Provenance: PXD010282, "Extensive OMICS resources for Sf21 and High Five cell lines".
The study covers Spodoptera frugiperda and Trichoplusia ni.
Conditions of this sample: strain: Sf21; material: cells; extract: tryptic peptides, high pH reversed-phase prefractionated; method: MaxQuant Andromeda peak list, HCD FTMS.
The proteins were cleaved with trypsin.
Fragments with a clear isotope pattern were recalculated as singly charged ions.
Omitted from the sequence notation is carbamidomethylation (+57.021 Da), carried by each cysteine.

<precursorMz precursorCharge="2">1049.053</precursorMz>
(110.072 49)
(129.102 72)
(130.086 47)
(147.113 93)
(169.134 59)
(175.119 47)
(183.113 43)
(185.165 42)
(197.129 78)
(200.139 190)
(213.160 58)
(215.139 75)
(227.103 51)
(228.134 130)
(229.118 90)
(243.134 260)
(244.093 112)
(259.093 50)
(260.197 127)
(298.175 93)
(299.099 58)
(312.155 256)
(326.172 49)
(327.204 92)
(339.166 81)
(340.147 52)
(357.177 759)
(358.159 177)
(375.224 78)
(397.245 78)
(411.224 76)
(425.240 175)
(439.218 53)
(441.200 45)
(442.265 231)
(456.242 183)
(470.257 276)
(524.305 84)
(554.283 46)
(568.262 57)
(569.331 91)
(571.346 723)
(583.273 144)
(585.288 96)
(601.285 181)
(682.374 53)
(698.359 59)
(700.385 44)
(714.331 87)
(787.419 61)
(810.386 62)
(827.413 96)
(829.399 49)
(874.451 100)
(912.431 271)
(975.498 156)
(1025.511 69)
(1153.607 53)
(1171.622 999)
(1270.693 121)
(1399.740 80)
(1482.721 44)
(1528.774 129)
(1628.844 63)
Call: IENIVEEVPVTSSEPVDIK
How sure: 99%
Calculated monoisotopic mass: 2096.0889 Da; Bonds covered: 15 of 18; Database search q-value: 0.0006
Assignments: 147.113 y1, 260.197 y2, 375.224 y3, 571.346 y5, 700.385 y6, 787.419 y7, 874.451 y8, 975.498 y9, 1171.622 y11, 1270.693 y12, 1399.740 y13, 1528.774 y14, 243.134 b2, 357.177 b3, 470.257 b4, 569.331 b5, 827.413 b7, 129.102 y1-H2O, 130.086 y1-NH3, 682.374 y6-H2O, 1153.607 y11-H2O, 339.166 b3-H2O, 340.147 b3-NH3, 810.386 b7-NH3, 215.139 a2, 442.265 a4, 169.134 internal VP-CO, 185.165 internal IV-CO, 197.129 internal VP, 200.139 internal NI-CO, 213.160 internal IV, 227.103 internal EP, 228.134 internal NI, 229.118 internal VE, 244.093 internal EN, 259.093 internal EE, 298.175 internal PVT, 312.155 internal PVD, 326.172 internal EVP, 327.204 internal NIV, 358.159 internal VEE, 397.245 internal VPVT, 425.240 internal EVPV, 441.200 internal EPVD, 456.242 internal ENIV, 601.285 internal PVTSSE